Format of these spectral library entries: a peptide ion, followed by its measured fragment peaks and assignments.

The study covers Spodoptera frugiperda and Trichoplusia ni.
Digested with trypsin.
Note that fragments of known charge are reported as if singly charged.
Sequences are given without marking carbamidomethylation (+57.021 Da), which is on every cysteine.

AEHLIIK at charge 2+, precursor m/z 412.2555
110.072,792 imm H / 112.087,26 / 120.081,60 / 129.066,39 / 129.102,917 y1-H2O / 130.086,969 y1-NH3 / 136.076,86 / 138.066,34 /
147.113,999 y1 / 155.082,236 / 156.076,53 / 157.134,22 / 158.092,40 / 173.092,573 a2 / 174.055,23 / 175.119,151 /
178.134,24 / 199.181,144 internal LI-CO / 201.087,133 b2 / 212.103,22 / 215.139,27 / 221.104,46 / 223.155,212 internal HL-CO / 227.176,183 internal LI /
239.114,73 / 240.098,70 / 242.186,54 y2-H2O / 249.098,148 / 251.150,644 internal HL / 253.093,31 / 260.197,389 y2 / 267.115,387 /
290.145,25 / 295.104,30 / 302.125,44 / 320.136,167 b3-H2O / 338.146,851 b3 / 338.183,115 / 346.224,370 / 362.182,135 internal EHL-H2O /
364.234,479 internal HLI / 371.138,32 / 373.281,208 y3 / 380.193,178 internal EHL / 408.187,64 / 416.194,48 / 423.236,190 a4 / 433.217,49 b4-H2O /
447.271,41 / 449.322,44 / 451.230,861 b4 / 467.224,89 / 475.266,64 / 477.319,141 internal HLII / 486.366,214 y4 / 493.277,78 internal EHLI /
529.279,27 / 536.320,297 a5 / 564.315,350 b5 / 623.424,714 y5 / 734.456,145 y6-H2O / 752.465,68 y6 / 778.354,29 / 788.469,30
ID confidence: 0.99

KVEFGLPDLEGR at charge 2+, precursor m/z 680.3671
110.072,15 / 112.087,16 imm R-NH3 / 120.081,38 imm F / 129.102,999 / 136.076,25 / 141.102,20 / 147.113,15 / 155.082,33 /
158.093,27 y1-NH3 / 173.129,18 / 175.119,83 y1 / 183.149,166 / 187.144,37 / 195.113,37 / 197.165,16 / 200.176,65 a2 /
201.123,31 internal VE-CO / 210.160,79 b2-H2O / 211.144,53 b2-NH3 / 213.088,38 internal PD / 213.123,72 / 215.114,20 y2-NH3 / 228.171,85 b2 / 229.118,40 internal VE /
231.149,44 / 232.140,237 y2 / 249.124,22 internal EF-CO / 259.108,33 internal EF-H2O / 277.119,16 internal EF / 311.208,34 / 318.181,15 internal FGL / 322.176,26 /
326.173,33 internal LPD / 329.218,15 a3 / 334.140,52 internal EFG / 339.203,73 b3-H2O / 340.183,22 b3-NH3 / 357.213,69 b3 / 361.183,30 y3 / 419.229,21 /
429.213,15 / 447.223,26 internal EFGL / 455.213,47 internal PDLE / 474.268,351 y4 / 476.286,29 a4 / 504.284,20 b4 / 572.268,15 y5-NH3 / 589.296,29 y5 /
626.316,32 / 646.393,44 a6 / 669.321,60 y6-NH3 / 674.388,52 b6 / 686.347,520 y6 / 799.430,79 y7 / 856.452,352 y8 / 869.523,23 /
1003.521,400 y9 / 1114.551,121 y10-H2O / 1132.564,588 y10 / 1145.585,21 / 1231.632,260 y11 / 1241.617,36 / 1341.700,17 / 1359.729,98 precursor
ID confidence: 0.99

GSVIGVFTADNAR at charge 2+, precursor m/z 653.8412
110.072,63 / 117.103,33 / 120.081,148 imm F / 129.102,104 internal GV-CO / 130.087,37 / 136.076,56 / 141.102,34 / 145.061,37 b2 /
147.113,80 / 157.097,32 internal GV / 158.092,47 y1-NH3 / 169.134,52 / 171.113,75 internal IG / 175.119,230 y1 / 185.165,125 internal VI-CO / 187.144,92 /
197.129,65 / 198.122,40 / 199.108,44 / 211.107,33 / 213.160,63 internal VI / 215.139,86 / 216.134,44 a3 / 217.061,86 /
217.133,37 / 225.160,58 / 226.119,909 b3-H2O / 228.134,174 / 233.132,268 / 244.129,291 b3 / 246.156,48 y2 / 261.128,276 /
270.181,87 internal VIG / 276.134,84 / 277.117,75 / 283.140,119 / 294.145,60 / 296.196,57 / 298.176,45 / 301.150,91 /
329.218,50 / 339.202,69 b4-H2O / 343.171,58 y3-NH3 / 351.202,31 / 360.197,693 y3 / 368.229,32 / 369.212,44 / 382.209,65 /
386.240,42 a5 / 391.234,118 / 396.225,67 b5-H2O / 414.235,32 b5 / 460.241,74 / 475.225,87 y4 / 495.294,33 b6-H2O / 546.263,168 y5 /
647.310,320 y6 / 776.365,50 y7-H2O / 777.354,43 y7-NH3 / 794.378,768 y7 / 893.447,216 y8 / 933.450,48 y9-NH3 / 950.468,999 y9 / 1063.552,197 y10
ID confidence: 0.99

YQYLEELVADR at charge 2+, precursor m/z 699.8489
110.072,30 / 119.049,27 / 120.081,110 / 129.102,49 / 130.086,20 / 133.061,72 / 136.076,999 imm Y / 147.044,42 /
147.113,40 / 158.092,27 y1-NH3 / 174.055,40 / 175.119,338 y1 / 181.062,56 / 181.097,453 / 202.086,25 / 212.103,52 /
216.098,18 / 226.082,41 / 227.066,31 / 229.118,17 / 230.077,26 / 233.165,35 / 243.133,39 internal LE / 244.093,182 /
247.107,25 / 249.160,60 internal YL-CO / 258.075,52 / 264.134,54 a2 / 273.118,33 y2-NH3 / 275.103,157 b2-NH3 / 277.154,38 internal YL / 290.146,30 y2 /
292.129,513 b2 / 312.150,28 / 341.145,47 / 344.156,27 y3-NH3 / 357.176,40 / 361.183,87 y3 / 372.177,54 internal LEE / 388.186,26 internal YLE-H2O /
406.197,18 internal YLE / 455.192,77 b3 / 460.252,82 y4 / 535.239,30 internal YLEE / 573.336,131 y5 / 648.327,24 / 653.303,19 / 681.431,26 /
702.377,167 y6 / 742.311,18 / 760.424,28 / 782.346,33 / 813.409,41 y7-H2O / 831.420,264 y7 / 881.413,38 / 944.506,319 y8 /
1018.475,83 / 1089.548,16 y9-H2O / 1107.568,642 y9 / 1214.598,106 / 1217.615,41 y10-H2O / 1218.603,70 y10-NH3 / 1325.635,16 / 1554.735,34
ID confidence: 0.99

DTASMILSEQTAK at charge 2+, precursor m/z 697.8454
110.072,311 / 120.081,275 / 124.039,126 / 129.102,366 y1-H2O / 130.086,196 y1-NH3 / 136.076,270 / 144.066,237 / 147.113,359 y1 /
159.077,126 internal AS / 171.077,98 / 173.092,90 internal TA / 173.128,142 / 174.067,142 / 175.119,272 / 180.102,97 / 183.113,90 /
187.144,83 / 189.087,405 a2 / 199.071,999 b2-H2O / 201.123,225 y2-NH3 / 205.064,79 / 212.103,107 internal QT-H2O / 215.139,96 / 217.082,601 b2 /
217.137,91 / 218.150,131 y2 / 219.080,139 internal SM / 230.114,138 internal QT / 242.113,114 / 244.092,77 / 244.165,136 / 258.145,123 /
270.108,628 b3-H2O / 272.107,160 / 288.118,155 b3 / 319.197,320 y3 / 326.133,122 / 332.164,112 internal SMI / 339.131,126 / 345.140,102 internal SEQ /
357.141,615 b4-H2O / 375.152,246 b4 / 375.204,80 / 412.176,112 / 428.178,83 / 429.247,103 y4-H2O / 430.238,123 / 446.189,118 internal SEQT /
447.257,197 y4 / 458.223,79 internal LSEQ / 470.170,137 / 488.180,232 b5-H2O / 576.298,209 y5 / 663.331,780 y6 / 690.273,109 / 754.283,185 /
758.406,106 y7-H2O / 776.415,992 y7 / 853.347,85 / 889.498,633 y8 / 917.409,93 / 1020.537,229 y9 / 1107.572,266 y10 / 1178.607,104 y11
ID confidence: 0.99

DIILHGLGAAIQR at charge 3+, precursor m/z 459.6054
110.071,400 imm H / 115.087,25 / 120.081,86 / 129.102,41 / 130.086,28 / 136.076,109 / 141.102,72 / 147.113,43 /
156.102,81 / 157.133,33 / 158.092,31 y1-NH3 / 166.061,34 / 175.119,263 y1 / 183.113,45 / 183.149,124 / 187.108,60 /
195.088,113 internal HG / 199.180,349 internal II-CO / 201.123,883 a2 / 209.103,41 / 211.144,76 / 223.155,27 internal LH-CO / 227.066,168 / 227.175,76 internal II /
229.118,99 b2 / 234.124,31 / 235.120,41 / 237.123,86 / 251.150,98 internal LH / 286.150,47 y2-NH3 / 288.203,69 / 290.160,26 /
296.088,34 / 303.177,101 y2 / 308.168,59 / 314.098,36 / 324.082,46 / 342.093,279 / 346.224,35 / 360.103,101 /
364.234,86 internal ILH / 403.229,172 / 416.262,81 y3 / 417.246,49 / 419.239,54 / 421.255,39 internal ILHG / 444.282,67 / 487.299,131 y4 /
516.311,165 / 548.286,47 / 558.335,37 y5 / 601.382,29 / 613.366,999 / 615.357,225 y6 / 629.376,42 / 635.317,116 /
656.445,66 / 728.441,105 y7 / 748.401,24 / 785.461,481 y8 / 904.506,38 / 922.520,501 y9 / 1000.567,74 / 1148.685,28 y11
ID confidence: 0.99